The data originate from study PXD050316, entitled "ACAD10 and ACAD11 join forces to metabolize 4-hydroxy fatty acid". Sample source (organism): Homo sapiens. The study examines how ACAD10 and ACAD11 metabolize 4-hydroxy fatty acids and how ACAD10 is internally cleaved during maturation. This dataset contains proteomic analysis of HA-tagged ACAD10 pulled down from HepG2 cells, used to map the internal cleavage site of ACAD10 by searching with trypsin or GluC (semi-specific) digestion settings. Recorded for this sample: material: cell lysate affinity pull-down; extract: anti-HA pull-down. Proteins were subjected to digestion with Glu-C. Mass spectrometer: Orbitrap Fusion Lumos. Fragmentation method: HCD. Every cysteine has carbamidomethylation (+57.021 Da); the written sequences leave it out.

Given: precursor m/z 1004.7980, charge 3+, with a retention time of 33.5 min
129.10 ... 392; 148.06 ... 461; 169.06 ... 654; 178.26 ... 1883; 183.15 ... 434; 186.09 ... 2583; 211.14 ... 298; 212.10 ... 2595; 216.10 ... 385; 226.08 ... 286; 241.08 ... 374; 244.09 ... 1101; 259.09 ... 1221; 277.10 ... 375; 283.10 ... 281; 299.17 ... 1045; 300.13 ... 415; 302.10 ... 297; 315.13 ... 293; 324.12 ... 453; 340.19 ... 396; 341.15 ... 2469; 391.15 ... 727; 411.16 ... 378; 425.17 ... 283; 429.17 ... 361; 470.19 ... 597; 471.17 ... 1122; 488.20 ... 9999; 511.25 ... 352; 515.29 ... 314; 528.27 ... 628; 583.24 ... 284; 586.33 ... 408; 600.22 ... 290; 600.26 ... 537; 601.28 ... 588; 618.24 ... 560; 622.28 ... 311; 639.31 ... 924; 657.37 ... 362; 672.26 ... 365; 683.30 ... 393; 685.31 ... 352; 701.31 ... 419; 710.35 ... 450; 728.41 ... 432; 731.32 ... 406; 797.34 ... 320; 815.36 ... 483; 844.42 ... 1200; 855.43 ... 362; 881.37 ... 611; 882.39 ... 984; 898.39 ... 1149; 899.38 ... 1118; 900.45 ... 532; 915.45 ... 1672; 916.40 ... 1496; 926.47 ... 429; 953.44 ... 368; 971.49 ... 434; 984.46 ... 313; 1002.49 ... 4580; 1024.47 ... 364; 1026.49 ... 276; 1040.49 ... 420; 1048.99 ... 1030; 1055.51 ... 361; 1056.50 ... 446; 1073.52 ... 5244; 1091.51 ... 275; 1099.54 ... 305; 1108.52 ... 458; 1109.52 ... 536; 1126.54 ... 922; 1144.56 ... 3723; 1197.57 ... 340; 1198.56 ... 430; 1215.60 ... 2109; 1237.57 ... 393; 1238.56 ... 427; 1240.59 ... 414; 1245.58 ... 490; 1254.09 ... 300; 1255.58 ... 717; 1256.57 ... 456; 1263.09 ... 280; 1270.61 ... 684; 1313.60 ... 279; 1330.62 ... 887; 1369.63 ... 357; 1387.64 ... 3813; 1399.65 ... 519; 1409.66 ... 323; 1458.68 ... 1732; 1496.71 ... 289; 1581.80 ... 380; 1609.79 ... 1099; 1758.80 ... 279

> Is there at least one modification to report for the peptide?
Yes, it has deamidation on N4.

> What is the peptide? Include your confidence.
- GQLN[Deamidated]GETNTPIEGNQAGDAAASARSLPNEE, 0.95

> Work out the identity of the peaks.
488.20 is y4 | 1073.52 is y10 | 1002.49 is y9 | 1387.64 is y14 | 1144.56 is y11 | 212.10 is internal PN | 186.09 is b2 | 341.15 is internal PNE | 1215.60 is y12 | 1458.68 is y15 | 915.45 is y8 | 916.40 is b9 | 259.09 is y2-H2O | 844.42 is y7 | 898.39 is b9-H2O | 471.17 is y4-NH3 | 899.38 is b9-NH3 | 244.09 is internal NE | 299.17 is b3 | 1048.99 is y21++ | 639.31 is internal PIEGNQ | 1126.54 is b11 | 1330.62 is y13 | 391.15 is y3 | 1255.58 is b12 | 169.06 is b2-NH3 | 470.19 is y4-H2O | 601.28 is y5 | 600.26 is b6 | 1109.52 is b11-NH3 | 815.36 is b8 | 148.06 is y1 | 1108.52 is b11-H2O | 1056.50 is y10-NH3 | 183.15 is internal PI-CO | 1238.56 is b12-NH3 | 1040.49 is y21-NH3++ | 701.31 is b7 | 300.13 is internal GNQ | 340.19 is internal PIE | 683.30 is b7-H2O | 1237.57 is b12-H2O | 216.10 is internal TN | 277.10 is y2 | 1055.51 is y10-H2O | 429.17 is internal EGNQ | 1369.63 is y14-H2O | 511.25 is internal PIEGN | 797.34 is b8-H2O | 1254.09 is b26-H2O++ | 211.14 is internal PI | 302.10 is internal N[Deamidated]GE | 315.13 is internal AGDA | 226.08 is internal NE-H2O | 583.24 is b6-NH3 | 1263.09 is b26++ | 1313.60 is y13-NH3

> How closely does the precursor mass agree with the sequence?
Referenced to the computed m/z of 1004.7974, the error is +0.6 ppm.

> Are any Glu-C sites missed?
Count: 3. Location: after E6, E12 and E29.

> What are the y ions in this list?
y1, y2, y3, y4, y5, y7, y8, y9, y10, y11, y12, y13, y14, y15 and y21.